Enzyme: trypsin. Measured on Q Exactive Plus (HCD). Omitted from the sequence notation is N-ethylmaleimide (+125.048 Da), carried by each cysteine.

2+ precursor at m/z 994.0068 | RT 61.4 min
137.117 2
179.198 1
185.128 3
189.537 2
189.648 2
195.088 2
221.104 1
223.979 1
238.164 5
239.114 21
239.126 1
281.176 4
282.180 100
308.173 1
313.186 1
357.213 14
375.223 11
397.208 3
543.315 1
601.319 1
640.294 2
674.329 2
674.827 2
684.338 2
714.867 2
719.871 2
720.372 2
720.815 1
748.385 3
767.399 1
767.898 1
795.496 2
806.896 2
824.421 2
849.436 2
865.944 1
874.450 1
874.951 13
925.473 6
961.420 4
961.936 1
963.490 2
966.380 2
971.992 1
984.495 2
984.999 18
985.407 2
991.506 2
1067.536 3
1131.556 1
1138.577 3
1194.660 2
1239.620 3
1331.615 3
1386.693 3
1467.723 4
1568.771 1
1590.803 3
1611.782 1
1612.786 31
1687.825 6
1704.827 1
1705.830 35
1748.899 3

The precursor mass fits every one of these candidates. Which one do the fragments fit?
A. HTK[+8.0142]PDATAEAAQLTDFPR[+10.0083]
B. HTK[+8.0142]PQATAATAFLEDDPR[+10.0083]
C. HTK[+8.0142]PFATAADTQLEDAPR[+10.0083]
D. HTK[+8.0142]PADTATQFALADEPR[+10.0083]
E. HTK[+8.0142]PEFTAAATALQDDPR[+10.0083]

E fits best. Looking at matched b and y ions, we get 10 for A, 12 for B, 10 for C, 11 for D and 21 for E.

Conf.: almost certain
Annotation:
ion	m/z
y(1)	185.128
y(2)	282.180
y(3)	397.208
y(5)	640.294
y(7)	824.421
y(10)	1067.536
y(11)	1138.577
y(12)	1239.620
y(13)	1386.693
y(15)	1612.786
y(15)^2+	806.896
y(16)	1748.899
y(16)^2+	874.951
b(2)	239.114
b(3)	375.223
b(5)	601.319
b(6)	748.385
b(7)	849.436
b(9)	991.506
b(15)	1590.803
b(16)	1705.830
y(16)-H2O^2+	865.944
b(2)-H2O	221.104
b(3)-H2O	357.213
b(16)-H2O	1687.825
precursor-H2O^2+	984.999
int(TK[+8.0142])	238.164
int(ALQ)	313.186